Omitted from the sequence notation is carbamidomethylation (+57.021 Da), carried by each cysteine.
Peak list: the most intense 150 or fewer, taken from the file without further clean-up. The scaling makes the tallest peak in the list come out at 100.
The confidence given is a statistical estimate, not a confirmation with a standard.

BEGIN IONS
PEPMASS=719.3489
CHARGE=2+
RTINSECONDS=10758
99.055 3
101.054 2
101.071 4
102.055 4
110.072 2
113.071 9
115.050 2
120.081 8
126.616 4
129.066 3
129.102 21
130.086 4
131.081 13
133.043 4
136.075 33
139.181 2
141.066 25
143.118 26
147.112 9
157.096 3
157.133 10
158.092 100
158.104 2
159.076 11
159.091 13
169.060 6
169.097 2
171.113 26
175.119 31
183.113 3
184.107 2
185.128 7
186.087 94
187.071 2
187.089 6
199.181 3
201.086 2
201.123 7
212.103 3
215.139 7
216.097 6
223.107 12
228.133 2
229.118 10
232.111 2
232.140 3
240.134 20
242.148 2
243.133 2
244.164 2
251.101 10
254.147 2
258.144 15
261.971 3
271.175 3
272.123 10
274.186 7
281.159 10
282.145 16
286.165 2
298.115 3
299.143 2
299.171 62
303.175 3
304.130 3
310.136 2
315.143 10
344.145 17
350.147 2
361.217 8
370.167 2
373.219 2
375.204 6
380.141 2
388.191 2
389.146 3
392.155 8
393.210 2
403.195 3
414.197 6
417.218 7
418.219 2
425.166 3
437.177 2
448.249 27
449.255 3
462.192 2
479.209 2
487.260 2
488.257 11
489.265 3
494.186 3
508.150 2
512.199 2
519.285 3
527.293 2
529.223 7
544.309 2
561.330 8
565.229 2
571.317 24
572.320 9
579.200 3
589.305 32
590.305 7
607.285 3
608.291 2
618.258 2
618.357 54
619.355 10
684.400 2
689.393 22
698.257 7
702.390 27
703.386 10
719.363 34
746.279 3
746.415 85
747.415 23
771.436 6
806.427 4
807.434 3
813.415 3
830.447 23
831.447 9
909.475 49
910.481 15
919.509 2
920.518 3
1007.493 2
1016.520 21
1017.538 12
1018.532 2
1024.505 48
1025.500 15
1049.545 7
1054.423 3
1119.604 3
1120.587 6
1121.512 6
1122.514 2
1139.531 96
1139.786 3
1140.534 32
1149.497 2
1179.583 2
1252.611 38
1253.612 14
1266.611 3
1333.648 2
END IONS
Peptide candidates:
- NALDDYGAGLSSVR | 0.99
Mods: none
Chemical formula: C60H96N18O23
Theoretical neutral mass: 1436.6896 Da
Precursor mass error: -4.4 ppm
Backbone bonds with an ion: 12 of 13
Source protein: 2-amino-3-ketobutyrate coenzyme A ligase, mitochondrial (TRIADDRAFT_19375, B3RKQ9)
Residues the ladder does not order: N1-A2
Fragment ions: 101.071 is int GA-CO, 129.066 is int GA, 136.075 is Imm-Y, 157.133 is int AL-CO, 158.092 is a2, 169.060 is b2-NH3, 175.119 is y1, 183.113 is int LS-H2O, 185.128 is int AL, 186.087 is b2, 187.089 is b2 isotope, 201.123 is int LS, 229.118 is int LD, 242.148 is int AGL, 271.175 is a3, 274.186 is y2, 281.159 is b3-H2O, 282.145 is b3-NH3, 299.171 is b3, 344.145 is int LDD, 361.217 is y3, 414.197 is b4, 448.249 is y4, 449.255 is y4 isotope, 512.199 is b5-NH3, 529.223 is b5, 544.309 is y5-NH3, 561.330 is y5, 618.357 is y6, 619.355 is y6 isotope, 689.393 is y7, 746.415 is y8, 747.415 is y8 isotope, 909.475 is y9, 910.481 is y9 isotope, 1024.505 is y10, 1025.500 is y10 isotope, 1121.512 is y11-H2O, 1122.514 is y11-H2O isotope, 1139.531 is y11, 1140.534 is y11 isotope, 1252.611 is y12, 1253.612 is y12 isotope
Further peaks fit a co-eluting peptide: AVSYWQITANAGR, charge 2, m/z 718.87; its peaks: 171.113 is b2, 232.140 is y2, 258.144 is b3, 303.175 is y3, 417.218 is y4, 488.257 is y5, 589.305 is y6, 607.285 is b5, 702.390 is y7, 830.447 is y8, 1016.520 is y9, 1179.583 is y10

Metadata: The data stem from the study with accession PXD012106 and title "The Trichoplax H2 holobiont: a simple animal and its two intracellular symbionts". Biological source: Trichoplax sp. H2. Sample conditions: material: whole animals. Protein cleavage by trypsin. Peptides were fragmented with HCD and the spectra were recorded on Q Exactive.